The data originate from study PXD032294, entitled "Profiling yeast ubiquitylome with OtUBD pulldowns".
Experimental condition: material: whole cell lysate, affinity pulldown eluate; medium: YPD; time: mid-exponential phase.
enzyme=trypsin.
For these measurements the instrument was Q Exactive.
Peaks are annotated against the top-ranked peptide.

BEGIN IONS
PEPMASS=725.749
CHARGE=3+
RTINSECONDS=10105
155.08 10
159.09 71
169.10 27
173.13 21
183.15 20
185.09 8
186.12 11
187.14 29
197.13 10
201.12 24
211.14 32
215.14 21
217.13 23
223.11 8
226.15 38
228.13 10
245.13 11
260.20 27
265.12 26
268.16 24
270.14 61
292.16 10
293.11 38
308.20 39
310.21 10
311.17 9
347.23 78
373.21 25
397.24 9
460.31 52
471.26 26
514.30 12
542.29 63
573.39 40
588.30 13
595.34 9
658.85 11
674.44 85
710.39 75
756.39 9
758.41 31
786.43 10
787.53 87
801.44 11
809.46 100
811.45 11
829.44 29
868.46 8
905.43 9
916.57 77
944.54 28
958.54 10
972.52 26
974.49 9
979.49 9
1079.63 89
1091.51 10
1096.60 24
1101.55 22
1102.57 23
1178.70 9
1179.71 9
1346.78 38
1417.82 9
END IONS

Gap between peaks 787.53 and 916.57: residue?
Difference 129.04, in line with glutamate (E) (residue mass 129.04).

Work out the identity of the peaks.
- 1079.63: y9
- 787.53: y7
- 674.44: y6
- 347.23: y3
- 916.57: y8
- 542.29: PPLYA internal
- 270.14: b3-H2O
- 460.31: y4
- 573.39: y5
- 308.20: LPP internal
- 293.11: YE internal
- 1346.78: y12
- 211.14: LP internal
- 758.41: b7
- 829.44: b8
- 187.14: LT-CO internal
- 944.54: y17(2+)
- 169.10: AP internal
- 260.20: y2
- 471.26: PPLY internal
- 265.12: YE-CO internal
- 1096.60: b11
- 268.16: PAV internal
- 201.12: SL internal
- 173.13: SL-CO internal
- 215.14: LT internal
- 183.15: LP-CO internal
- 801.44: a8
- 811.45: b8-H2O
- 197.13: LT-H2O internal
- 1417.82: y13
- 595.34: b6
- 1178.70: y10

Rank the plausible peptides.
#1 SSLPPLYAPAVYELTLISLK | high

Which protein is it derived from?
PH domain-containing protein YHR131C (YHR131C, P38835), residues 120 to 139.